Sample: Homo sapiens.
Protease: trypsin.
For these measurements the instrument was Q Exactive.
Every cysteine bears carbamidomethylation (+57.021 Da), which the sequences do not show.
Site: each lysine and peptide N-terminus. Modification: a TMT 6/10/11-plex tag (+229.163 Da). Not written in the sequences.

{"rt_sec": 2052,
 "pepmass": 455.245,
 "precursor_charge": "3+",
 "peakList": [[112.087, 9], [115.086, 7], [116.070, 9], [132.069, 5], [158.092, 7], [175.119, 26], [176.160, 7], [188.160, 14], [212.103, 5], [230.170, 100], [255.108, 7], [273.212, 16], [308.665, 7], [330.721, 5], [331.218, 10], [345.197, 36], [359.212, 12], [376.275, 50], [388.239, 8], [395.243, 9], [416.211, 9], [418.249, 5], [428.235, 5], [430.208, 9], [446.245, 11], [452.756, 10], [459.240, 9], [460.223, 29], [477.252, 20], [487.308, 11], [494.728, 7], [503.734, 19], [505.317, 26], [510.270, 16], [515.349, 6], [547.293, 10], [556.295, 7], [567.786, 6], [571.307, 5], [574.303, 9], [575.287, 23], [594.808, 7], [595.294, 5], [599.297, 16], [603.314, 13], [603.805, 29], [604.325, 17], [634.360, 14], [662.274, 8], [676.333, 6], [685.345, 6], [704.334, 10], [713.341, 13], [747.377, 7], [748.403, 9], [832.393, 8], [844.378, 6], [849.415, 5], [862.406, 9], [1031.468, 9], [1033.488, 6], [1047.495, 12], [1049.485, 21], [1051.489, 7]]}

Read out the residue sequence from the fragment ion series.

The 3+ precursor at m/z 455.245 corresponds to a neutral mass of 1362.713 Da.

The y series goes from the C-terminus, and its starting value is water plus a proton (19.018):
y1 376.275: +357.257 = K(+229.16)
y2 505.317: +129.042 = E
y3 634.360: +129.043 = E
y4 748.403: +114.043 = N
Step from the final y ion to the whole peptide (MH+): 615.32 = residues left unassigned

From a start of one proton (1.007), the b ions read from the N-terminal end:
b1 345.197: +344.190 = D with the terminal +229.16
b2 460.223: +115.026 = D

From b 460.223, y 748.403 and the neutral mass: 156.10 = R

matched_peptide = DDRNEEK; calculated_mass = 1362.715 Da.

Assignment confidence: 99%
Ion assignments: 112.087 imm(R-NH3); 230.170 tag ion; 308.665 b3++; 345.197 b1; 376.275 y1; 430.208 b5++; 452.756 y5++; 460.223 b2; 487.308 y2-H2O; 494.728 b6++; 505.317 y2; 510.270 y6++; 599.297 b3-NH3; 634.360 y3; 713.341 b4-NH3; 748.403 y4